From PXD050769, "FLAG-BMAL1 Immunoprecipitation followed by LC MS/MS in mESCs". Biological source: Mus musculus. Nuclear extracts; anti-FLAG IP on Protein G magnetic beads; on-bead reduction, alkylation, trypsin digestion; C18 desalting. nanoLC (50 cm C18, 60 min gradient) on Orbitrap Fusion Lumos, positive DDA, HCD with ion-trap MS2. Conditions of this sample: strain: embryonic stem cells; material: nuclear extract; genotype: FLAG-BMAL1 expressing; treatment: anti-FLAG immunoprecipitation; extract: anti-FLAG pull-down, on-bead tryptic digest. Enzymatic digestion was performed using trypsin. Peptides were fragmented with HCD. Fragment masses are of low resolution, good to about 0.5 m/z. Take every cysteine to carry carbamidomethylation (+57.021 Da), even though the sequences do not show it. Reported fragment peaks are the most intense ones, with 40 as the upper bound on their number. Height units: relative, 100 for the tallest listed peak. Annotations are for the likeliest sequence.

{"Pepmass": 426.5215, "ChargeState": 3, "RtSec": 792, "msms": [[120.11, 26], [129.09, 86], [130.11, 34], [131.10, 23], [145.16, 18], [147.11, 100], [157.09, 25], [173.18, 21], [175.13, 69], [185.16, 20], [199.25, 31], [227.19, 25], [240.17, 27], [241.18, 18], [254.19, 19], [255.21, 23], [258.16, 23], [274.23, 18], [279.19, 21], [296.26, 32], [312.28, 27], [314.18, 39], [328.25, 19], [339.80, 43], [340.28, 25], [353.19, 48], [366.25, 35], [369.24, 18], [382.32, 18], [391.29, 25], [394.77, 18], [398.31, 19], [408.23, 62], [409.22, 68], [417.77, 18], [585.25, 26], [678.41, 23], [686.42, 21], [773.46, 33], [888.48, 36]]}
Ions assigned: y2 at 312.28, y4 at 585.25, y5 at 686.42, y6 at 773.46, y7 at 888.48, a2 at 147.11, b2-H2O or y1-H2O at 157.09, b2 or y1 at 175.13
First choice: SSGSADSTSWHR
Estimated probability: 0.99
Mods: none
Molecular formula: C51H76N18O21
Monoisotopic mass: 1276.5432 Da
Mass error: -0.4 ppm
Intensity explained: 26%
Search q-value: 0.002
Species: Mus musculus